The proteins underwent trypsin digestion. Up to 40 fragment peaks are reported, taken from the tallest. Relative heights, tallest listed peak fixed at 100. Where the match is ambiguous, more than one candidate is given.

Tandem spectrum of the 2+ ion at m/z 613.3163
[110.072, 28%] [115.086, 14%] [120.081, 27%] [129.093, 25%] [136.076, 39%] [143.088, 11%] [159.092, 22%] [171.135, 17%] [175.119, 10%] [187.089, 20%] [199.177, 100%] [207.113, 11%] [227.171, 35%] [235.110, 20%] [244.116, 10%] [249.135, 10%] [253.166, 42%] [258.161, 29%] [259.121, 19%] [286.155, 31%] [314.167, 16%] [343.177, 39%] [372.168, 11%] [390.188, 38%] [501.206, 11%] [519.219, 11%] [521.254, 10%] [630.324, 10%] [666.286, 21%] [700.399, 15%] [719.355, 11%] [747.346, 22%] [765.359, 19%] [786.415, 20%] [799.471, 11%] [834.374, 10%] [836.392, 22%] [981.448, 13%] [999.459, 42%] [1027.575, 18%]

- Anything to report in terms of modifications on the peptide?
  No, nothing to report.

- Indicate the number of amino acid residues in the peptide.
  Its length is 10 residues.

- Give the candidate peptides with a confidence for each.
  1. IIYAVFEHSF	secure

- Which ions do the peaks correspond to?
  y4+ = 519.219 | y5+ = 666.286 | y6+ = 765.359 | y7+ = 836.392 | y8+ = 999.459 | b2+ = 227.171 | y2-H2O+ = 235.110 | y3-H2O+ = 372.168 | y4-H2O+ = 501.206 | y6-H2O+ = 747.346 | y8-H2O+ = 981.448 | a2+ = 199.177 | imm(H) = 110.072 | imm(F) = 120.081 | imm(Y) = 136.076

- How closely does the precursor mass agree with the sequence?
  Error in ppm: +0.1 (calculated m/z 613.3162).